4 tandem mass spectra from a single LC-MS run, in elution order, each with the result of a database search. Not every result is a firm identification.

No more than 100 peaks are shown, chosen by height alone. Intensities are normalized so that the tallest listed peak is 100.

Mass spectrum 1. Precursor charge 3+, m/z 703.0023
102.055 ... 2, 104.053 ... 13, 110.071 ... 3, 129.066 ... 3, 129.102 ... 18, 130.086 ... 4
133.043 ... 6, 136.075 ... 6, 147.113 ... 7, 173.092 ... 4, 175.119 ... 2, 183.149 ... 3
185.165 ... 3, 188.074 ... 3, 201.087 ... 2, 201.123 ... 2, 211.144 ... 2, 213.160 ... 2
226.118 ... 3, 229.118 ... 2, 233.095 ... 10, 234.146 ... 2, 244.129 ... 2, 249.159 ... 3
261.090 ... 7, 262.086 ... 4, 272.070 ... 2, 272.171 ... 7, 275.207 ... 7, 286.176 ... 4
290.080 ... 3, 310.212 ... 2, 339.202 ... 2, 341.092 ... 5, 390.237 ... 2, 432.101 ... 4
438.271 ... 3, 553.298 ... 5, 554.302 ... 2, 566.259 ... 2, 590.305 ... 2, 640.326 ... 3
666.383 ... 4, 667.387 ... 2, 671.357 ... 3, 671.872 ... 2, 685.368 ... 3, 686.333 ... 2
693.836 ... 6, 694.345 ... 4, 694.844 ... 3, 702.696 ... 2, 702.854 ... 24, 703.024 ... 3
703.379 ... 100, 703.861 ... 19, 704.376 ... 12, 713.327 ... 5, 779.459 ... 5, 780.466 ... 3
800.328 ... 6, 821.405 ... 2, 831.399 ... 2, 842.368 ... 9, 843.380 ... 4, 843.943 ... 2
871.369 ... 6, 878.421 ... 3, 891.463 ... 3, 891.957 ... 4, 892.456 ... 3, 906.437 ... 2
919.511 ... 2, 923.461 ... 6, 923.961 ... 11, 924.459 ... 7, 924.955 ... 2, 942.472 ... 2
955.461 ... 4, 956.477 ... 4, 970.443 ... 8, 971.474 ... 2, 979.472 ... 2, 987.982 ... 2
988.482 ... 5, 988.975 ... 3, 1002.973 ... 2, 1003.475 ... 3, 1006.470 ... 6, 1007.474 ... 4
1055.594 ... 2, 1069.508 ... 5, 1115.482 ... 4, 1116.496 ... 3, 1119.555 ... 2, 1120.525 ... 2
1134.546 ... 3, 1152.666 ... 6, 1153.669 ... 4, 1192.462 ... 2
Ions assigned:
ion	m/z
y1	147.113
y2	275.207
y3	390.237
y4	553.298
y5	666.383
y6	779.459
y9	1152.666
y14²⁺	923.461
y15²⁺	987.982
b2	261.090
y1-H2O	129.102
y1-NH3	130.086
y7-NH3²⁺	438.271
y14-CH4SO²⁺	891.463
y15-NH3²⁺	979.472
a2	233.095
Imm-E	102.055
Imm-M	104.053
Imm-C(cam)	133.043
Imm-Y	136.075
y4 isotope	554.302
y5 isotope	667.387
y6 isotope	780.466
y14-CH4SO²⁺ isotope	891.957
y14-CH4SO²⁺ 2nd isotope	892.456
y14²⁺ isotope	923.961
y14²⁺ 2nd isotope	924.459
y14²⁺ 3rd isotope	924.955
y15²⁺ isotope	988.482
y15²⁺ 2nd isotope	988.975
y9 isotope	1153.669
Candidate sequences: {"MEC(cam)EM(ox)EKPYILIYDKK picked at isotope +1": "firm, 99%"}
Modified residues: carbamidomethylation on C3 and oxidation on M5; Explained intensity: 31%; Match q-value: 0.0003

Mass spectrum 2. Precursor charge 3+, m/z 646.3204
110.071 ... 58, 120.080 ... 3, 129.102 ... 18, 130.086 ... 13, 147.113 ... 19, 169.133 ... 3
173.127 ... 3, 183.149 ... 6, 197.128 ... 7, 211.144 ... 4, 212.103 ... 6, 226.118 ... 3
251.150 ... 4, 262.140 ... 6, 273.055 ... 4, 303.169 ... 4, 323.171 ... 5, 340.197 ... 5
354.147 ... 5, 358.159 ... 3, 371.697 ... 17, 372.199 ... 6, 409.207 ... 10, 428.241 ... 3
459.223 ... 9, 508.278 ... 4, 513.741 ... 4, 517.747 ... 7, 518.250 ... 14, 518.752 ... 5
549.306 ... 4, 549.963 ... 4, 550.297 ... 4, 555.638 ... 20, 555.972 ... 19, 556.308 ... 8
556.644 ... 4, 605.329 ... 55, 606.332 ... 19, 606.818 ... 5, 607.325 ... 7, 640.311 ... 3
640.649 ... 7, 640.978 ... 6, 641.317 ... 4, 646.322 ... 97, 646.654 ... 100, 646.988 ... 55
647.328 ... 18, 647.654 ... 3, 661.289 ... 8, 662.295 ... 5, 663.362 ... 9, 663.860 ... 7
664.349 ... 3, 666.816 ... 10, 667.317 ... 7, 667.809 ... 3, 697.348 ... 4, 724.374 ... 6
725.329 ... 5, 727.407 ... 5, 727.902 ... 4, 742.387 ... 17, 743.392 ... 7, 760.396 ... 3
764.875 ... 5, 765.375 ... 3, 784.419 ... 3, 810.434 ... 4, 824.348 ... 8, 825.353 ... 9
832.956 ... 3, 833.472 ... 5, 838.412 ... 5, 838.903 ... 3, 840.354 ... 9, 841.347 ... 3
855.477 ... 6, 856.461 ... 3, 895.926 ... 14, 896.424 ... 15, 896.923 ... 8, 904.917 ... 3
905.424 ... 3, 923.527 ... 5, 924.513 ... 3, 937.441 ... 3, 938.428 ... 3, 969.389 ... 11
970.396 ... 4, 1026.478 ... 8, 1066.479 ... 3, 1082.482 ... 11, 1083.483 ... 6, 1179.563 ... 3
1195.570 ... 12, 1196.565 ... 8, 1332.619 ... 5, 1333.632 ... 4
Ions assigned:
ion	m/z
y1	147.113
y2	262.140
y3	409.207
y4	508.278
y5	605.329
y5²⁺	303.169
y6	742.387
y6²⁺	371.697
y7	855.477
y7²⁺	428.241
y9²⁺	549.306
y10²⁺	606.818
y11²⁺	663.362
y12²⁺	727.407
y13²⁺	784.419
y14²⁺	832.956
y14³⁺	555.638
b2	273.055
b6	725.329
b7	840.354
b8	969.389
b9	1082.482
b10	1195.570
b11	1332.619
b11²⁺	666.816
b13²⁺	764.875
b14²⁺	838.412
b15²⁺	895.926
y1-H2O	129.102
y1-NH3	130.086
y6-H2O	724.374
parent-H2O³⁺	640.311
parent-NH3³⁺	640.649
parent³⁺	646.322
int PV-CO	169.133
int PV	197.128
int PN	212.103
int LH	251.150
int PNK	340.197
int LDE	358.159
int PVFD	459.223
int PNKLDE	697.348
Imm-H	110.071
Imm-F	120.080
y6²⁺ isotope	372.199
y14³⁺ isotope	555.972
y14³⁺ 2nd isotope	556.308
y14³⁺ 3rd isotope	556.644
y5 isotope	606.332
y10²⁺ isotope	607.325
parent-NH3³⁺ isotope	640.978
parent-NH3³⁺ 2nd isotope	641.317
parent³⁺ isotope	646.654
parent³⁺ 2nd isotope	646.988
parent³⁺ 3rd isotope	647.328
y11²⁺ isotope	663.860
b11²⁺ isotope	667.317
y12²⁺ isotope	727.902
y6 isotope	743.392
b13²⁺ isotope	765.375
b15²⁺ isotope	896.424
b15²⁺ 2nd isotope	896.923
b8 isotope	970.396
b9 isotope	1083.483
b10 isotope	1196.565
b11 isotope	1333.632
Candidate sequences: {"C(pyrocam)EPNKLDELLHPVFDK": "fair, 75%"}

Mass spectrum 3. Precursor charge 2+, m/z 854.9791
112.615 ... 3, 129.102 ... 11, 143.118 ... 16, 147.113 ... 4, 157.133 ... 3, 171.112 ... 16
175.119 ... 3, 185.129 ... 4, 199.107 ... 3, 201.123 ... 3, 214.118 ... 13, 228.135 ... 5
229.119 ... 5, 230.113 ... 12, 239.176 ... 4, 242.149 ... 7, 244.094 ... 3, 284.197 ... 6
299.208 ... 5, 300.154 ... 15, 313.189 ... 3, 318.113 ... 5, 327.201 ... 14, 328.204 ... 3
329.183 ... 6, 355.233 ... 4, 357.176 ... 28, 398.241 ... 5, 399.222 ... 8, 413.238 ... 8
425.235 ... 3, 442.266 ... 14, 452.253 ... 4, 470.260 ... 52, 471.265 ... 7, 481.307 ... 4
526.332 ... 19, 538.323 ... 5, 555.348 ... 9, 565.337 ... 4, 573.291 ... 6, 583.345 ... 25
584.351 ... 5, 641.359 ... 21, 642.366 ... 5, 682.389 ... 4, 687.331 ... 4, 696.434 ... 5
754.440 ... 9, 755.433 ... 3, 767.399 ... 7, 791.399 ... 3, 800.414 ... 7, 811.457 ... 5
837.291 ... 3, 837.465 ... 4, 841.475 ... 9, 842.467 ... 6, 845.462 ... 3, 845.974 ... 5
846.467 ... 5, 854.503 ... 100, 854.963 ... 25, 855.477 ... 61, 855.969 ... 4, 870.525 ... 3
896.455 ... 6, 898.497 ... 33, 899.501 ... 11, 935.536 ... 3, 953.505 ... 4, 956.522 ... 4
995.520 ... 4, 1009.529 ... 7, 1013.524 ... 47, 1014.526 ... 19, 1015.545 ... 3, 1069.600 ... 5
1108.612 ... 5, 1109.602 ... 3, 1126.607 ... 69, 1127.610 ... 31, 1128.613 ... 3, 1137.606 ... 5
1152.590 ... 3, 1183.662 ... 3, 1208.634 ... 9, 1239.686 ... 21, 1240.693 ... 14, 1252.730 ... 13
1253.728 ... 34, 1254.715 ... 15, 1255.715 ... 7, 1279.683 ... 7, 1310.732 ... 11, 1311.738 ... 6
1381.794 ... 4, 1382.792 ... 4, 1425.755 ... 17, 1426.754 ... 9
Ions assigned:
ion	m/z
y1	147.113
y3	327.201
y4	398.241
y5	526.332
y6	641.359
y7	754.440
y8	841.475
y9	898.497
y10	1013.524
y11	1126.607
y12	1239.686
y13	1310.732
y14	1425.755
b2	171.112
b3	284.197
b4	399.222
b5	470.260
b6	583.345
b7	696.434
b8	811.457
y1-H2O	129.102
y10-H2O	995.520
y11-H2O	1108.612
b5-H2O	452.253
b6-H2O	565.337
a2	143.118
a5	442.266
a6	555.348
parent-H2O²⁺	845.974
int AI-CO	157.133
int AI	185.129
int SI	201.123
int ID	229.119
int IDA	300.154
int IIDA	413.238
y3 isotope	328.204
b5 isotope	471.265
b6 isotope	584.351
y6 isotope	642.366
y9 isotope	899.501
y10 isotope	1014.526
y11 isotope	1127.610
y11 2nd isotope	1128.613
y12 isotope	1240.693
y13 isotope	1311.738
y14 isotope	1426.754
Candidate sequences: {"GIIDAILDGSIDKAPT(-h2o)K": "good, 85%"}
Modified residues: dehydration on T16; Precursor mass error: +1.7 ppm; Explained intensity: 55%; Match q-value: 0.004

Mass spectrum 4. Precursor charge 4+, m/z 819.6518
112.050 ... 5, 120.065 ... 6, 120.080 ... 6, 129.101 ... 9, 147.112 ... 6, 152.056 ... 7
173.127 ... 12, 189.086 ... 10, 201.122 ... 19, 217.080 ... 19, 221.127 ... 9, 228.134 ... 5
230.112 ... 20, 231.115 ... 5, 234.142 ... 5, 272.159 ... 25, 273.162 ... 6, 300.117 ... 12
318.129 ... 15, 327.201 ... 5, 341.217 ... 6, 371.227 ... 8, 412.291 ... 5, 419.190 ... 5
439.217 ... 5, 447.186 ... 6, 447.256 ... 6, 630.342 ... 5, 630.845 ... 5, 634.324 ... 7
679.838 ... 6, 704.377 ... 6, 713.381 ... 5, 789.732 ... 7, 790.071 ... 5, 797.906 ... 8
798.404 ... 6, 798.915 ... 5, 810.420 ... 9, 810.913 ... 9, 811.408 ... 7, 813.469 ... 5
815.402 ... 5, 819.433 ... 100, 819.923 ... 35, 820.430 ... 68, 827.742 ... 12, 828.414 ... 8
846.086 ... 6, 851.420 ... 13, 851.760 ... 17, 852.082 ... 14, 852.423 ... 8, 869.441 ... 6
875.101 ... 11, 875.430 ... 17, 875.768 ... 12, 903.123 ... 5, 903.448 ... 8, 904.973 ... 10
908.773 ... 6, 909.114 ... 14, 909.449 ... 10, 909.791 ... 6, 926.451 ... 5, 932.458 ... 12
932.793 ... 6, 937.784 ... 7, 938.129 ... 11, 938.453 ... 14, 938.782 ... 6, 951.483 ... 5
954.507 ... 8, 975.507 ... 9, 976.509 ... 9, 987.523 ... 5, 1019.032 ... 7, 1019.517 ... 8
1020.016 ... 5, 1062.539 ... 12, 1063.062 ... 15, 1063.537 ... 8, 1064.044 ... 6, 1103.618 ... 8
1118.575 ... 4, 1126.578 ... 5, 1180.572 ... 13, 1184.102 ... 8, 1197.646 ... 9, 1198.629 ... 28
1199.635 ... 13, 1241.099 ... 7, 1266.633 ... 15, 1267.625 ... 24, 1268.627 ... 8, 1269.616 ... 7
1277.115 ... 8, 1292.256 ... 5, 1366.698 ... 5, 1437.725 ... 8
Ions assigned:
ion	m/z
y1	147.112
y12²⁺	679.838
y14²⁺	797.906
y16²⁺	904.973
y17²⁺	954.507
y18²⁺	1019.032
y19²⁺	1062.539
y20²⁺	1126.578
y22²⁺	1241.099
y22³⁺	827.742
y23³⁺	851.420
y24³⁺	875.101
y25³⁺	908.773
y26³⁺	937.784
b2	217.080
b3	318.129
y1-H2O	129.101
y23-H2O²⁺	1267.625
b3-H2O	300.117
b4-H2O	447.186
a2	189.086
parent-NH3⁴⁺	815.402
int VLQ	341.217
Imm-F	120.080
y14²⁺ isotope	798.404
y23³⁺ isotope	851.760
y24³⁺ isotope	875.430
y24³⁺ 2nd isotope	875.768
y25³⁺ isotope	909.114
y25³⁺ 2nd isotope	909.449
y25³⁺ 3rd isotope	909.791
Candidate sequences: {"SETFSTAADNQSEVTIHVLQGERPM(ox)AAQNK": "speculative, 35%"}

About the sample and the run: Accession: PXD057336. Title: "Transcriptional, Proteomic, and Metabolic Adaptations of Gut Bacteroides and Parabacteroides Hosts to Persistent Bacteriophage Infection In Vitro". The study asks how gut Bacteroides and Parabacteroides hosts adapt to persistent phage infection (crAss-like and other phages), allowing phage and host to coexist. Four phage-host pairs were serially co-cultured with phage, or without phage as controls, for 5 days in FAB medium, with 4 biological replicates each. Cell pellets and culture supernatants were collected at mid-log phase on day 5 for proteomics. Enzyme: trypsin. Instrument: Orbitrap Exploris 480 (fragmentation by HCD).